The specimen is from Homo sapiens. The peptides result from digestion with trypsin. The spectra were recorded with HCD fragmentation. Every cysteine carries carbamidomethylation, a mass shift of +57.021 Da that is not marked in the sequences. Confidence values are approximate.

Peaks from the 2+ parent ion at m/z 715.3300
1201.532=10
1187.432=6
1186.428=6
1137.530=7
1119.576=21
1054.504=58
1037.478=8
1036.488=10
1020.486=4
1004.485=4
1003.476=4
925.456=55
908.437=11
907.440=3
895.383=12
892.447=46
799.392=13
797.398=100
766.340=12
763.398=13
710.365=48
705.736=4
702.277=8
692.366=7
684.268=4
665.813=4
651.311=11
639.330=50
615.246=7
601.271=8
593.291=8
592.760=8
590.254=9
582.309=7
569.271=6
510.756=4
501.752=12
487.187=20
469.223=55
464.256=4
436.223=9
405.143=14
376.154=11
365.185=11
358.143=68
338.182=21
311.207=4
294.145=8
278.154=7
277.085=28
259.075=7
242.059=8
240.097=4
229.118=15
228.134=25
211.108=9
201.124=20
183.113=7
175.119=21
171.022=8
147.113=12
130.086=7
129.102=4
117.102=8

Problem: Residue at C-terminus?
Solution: It is arginine (R).

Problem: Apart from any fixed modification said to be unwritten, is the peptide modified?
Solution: Reportable modification: yes; oxidation on M3.

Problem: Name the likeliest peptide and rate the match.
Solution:
1. EVM(ox)EQSAGIMYR, 0.99

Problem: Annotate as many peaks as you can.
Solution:
175.119 → y(1)
201.124 → a(2)
211.108 → b(2)-18
229.118 → b(2)
259.075 → internal M(ox)E-18
277.085 → internal M(ox)E
338.182 → y(2)
358.143 → b(3)-18
376.154 → b(3)
405.143 → internal M(ox)EQ
469.223 → y(3)
487.187 → b(4)-18
569.271 → y(10)-64^2+
582.309 → y(4)
592.760 → y(10)-17^2+
601.271 → y(10)^2+
615.246 → b(5)-18
639.330 → y(5)
702.277 → b(6)-18
710.365 → y(6)
797.398 → y(7)
907.440 → y(8)-18
908.437 → y(8)-17
925.456 → y(8)
1036.488 → y(9)-18
1037.478 → y(9)-17
1054.504 → y(9)
1137.530 → y(10)-64
1201.532 → y(10)